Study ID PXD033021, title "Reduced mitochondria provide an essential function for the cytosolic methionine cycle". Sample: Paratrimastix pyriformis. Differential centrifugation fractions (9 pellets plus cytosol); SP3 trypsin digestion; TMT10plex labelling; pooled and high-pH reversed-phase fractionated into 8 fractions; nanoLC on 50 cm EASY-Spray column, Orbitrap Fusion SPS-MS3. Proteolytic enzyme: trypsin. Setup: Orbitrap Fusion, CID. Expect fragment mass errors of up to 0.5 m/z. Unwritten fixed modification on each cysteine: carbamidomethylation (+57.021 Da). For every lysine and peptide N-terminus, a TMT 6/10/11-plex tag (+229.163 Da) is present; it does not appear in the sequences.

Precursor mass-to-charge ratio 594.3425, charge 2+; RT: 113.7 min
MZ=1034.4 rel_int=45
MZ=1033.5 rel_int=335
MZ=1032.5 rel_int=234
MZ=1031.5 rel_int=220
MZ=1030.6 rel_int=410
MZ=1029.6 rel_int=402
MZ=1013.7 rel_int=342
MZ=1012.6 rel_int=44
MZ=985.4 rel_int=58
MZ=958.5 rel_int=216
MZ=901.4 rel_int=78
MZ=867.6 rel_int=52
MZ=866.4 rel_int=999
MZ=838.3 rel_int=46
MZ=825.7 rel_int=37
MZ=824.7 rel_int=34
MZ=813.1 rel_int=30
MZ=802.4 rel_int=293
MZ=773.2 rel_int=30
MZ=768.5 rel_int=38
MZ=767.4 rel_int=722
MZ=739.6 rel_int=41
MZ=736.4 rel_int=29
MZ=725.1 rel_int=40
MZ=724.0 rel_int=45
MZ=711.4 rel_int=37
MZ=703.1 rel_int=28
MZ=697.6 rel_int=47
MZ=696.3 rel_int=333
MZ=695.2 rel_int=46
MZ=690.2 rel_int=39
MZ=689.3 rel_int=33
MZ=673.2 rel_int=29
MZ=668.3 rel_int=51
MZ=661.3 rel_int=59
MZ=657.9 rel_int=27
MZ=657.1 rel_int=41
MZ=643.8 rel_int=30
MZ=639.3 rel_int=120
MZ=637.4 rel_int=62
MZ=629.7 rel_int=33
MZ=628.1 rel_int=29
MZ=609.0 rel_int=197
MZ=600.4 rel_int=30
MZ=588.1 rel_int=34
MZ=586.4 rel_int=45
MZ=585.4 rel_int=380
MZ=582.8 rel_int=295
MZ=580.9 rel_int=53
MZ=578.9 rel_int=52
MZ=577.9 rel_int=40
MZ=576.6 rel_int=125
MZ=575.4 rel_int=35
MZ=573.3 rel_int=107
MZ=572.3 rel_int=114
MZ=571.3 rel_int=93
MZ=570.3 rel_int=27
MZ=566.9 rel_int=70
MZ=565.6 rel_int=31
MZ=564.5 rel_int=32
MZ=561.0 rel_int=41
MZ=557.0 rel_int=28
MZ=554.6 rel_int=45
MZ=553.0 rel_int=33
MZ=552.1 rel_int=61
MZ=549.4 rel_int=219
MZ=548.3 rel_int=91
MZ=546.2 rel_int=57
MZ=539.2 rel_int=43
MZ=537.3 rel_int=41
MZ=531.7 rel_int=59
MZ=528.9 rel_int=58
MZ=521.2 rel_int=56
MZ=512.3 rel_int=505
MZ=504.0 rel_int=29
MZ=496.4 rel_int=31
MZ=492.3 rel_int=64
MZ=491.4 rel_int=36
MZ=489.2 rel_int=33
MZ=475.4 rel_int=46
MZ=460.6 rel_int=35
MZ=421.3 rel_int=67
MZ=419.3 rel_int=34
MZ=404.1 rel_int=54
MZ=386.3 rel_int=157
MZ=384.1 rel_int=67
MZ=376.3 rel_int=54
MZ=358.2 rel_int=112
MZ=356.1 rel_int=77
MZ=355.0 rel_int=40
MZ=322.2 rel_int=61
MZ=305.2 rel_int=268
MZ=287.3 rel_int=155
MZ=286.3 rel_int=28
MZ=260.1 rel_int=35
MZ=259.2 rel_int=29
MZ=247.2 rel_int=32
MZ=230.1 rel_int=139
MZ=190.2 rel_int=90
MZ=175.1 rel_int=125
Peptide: GVYFAVFR (prob. 99%)
Modified residues: only the fixed ones; Monoisotopic mass: 1186.6702 Da; Error: +0.2 ppm; Bonds covered: 7 of 7; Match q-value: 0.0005; From protein: Late endosomal/lysosomal adaptor and MAPK and MTOR activator 5 (PAPYR_3129, A0ABQ8UMV4)
Peak labels:
m/z 175.1: y1
m/z 322.2: y2
m/z 421.3: y3
m/z 492.3: y4
m/z 639.3: y5
m/z 802.4: y6
m/z 901.4: y7
m/z 287.3: b1
m/z 386.3: b2
m/z 549.4: b3
m/z 696.3: b4
m/z 767.4: b5
m/z 866.4: b6
m/z 1013.7: b7
m/z 305.2: y2-NH3
m/z 259.2: a1
m/z 358.2: a2
m/z 585.4: precursor-H2O++
m/z 768.5: b5 M+1
m/z 867.6: b6 M+1